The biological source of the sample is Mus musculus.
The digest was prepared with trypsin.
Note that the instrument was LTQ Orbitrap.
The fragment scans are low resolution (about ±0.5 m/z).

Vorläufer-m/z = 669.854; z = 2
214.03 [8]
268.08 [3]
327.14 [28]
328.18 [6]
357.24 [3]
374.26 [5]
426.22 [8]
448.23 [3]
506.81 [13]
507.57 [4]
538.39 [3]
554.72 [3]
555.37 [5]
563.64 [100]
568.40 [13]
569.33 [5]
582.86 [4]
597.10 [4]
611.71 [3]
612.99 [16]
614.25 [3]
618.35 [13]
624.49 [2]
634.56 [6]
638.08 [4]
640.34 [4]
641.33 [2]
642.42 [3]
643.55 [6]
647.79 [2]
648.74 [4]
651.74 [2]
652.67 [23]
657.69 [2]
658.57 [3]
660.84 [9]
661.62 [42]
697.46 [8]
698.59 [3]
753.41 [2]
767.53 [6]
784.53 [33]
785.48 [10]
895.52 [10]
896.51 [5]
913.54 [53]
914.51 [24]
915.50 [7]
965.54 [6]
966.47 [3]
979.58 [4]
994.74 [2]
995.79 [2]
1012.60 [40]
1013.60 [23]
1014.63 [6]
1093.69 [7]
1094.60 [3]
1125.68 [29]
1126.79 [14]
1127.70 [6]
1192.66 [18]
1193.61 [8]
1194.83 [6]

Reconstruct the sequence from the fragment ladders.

The precursor sits at m/z 669.854 with charge 2+, so the neutral mass is 1337.693 Da.

y-ion ladder, read starting at the C-terminus, from H2O plus a proton (19.018):
y? 374.26: +355.24 = an open gap
y? 568.40: +194.14 = H(+57.02)
y? 697.46: +129.06 = E
y? 784.53: +87.07 = S
y? 913.54: +129.01 = E
y? 1012.60: +99.06 = V
y? 1125.68: +113.08 = L/I
End of the y ladder to MH+: 213.02 = possibly G + R, or N + V

Starting from a proton (1.007), the b series reads from the N-terminus:
b? 327.14: +326.13 = possibly Y + Y
b? 426.22: +99.08 = V
b? 555.37: +129.15 = E
b? 642.42: +87.05 = S
b? 965.54: +323.12 = possibly C(+57.02) + Y, or H + W
b? 1093.69: +128.15 = K/Q
b? 1192.66: +98.97 = V
Mass difference, last b ion to MH+ minus H2O: 128.03 = K/Q

Partial sequence: (213.02 Da)LVESEH[Carbamidomethyl](K/Q)V(K/Q). L is written for L/I.

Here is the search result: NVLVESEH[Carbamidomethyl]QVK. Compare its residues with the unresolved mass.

Gap 213.02 -> NV (213.111)
Calculated mass 1337.694 Da; observed 1337.693 Da.

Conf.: 0.90
Explained peaks:
327.14  b3
357.24  y3-NH3
374.26  y3
426.22  b4
506.81  y8++
538.39  b5-NH3
555.37  b5
563.64  y9++
568.40  y4
569.33  y4 13C
612.99  y10++
624.49  b6-H2O
642.42  b6
660.84  parent-H2O++
697.46  y5
698.59  y5 13C
753.41  b7-H2O
767.53  y6-NH3
784.53  y6
785.48  y6 13C
895.52  y7-H2O
913.54  y7
914.51  y7 13C
965.54  b8
966.47  b8 13C
1012.60  y8
1013.60  y8 13C
1093.69  b9
1094.60  b9 13C
1125.68  y9
1126.79  y9 13C
1192.66  b10
1193.61  b10 13C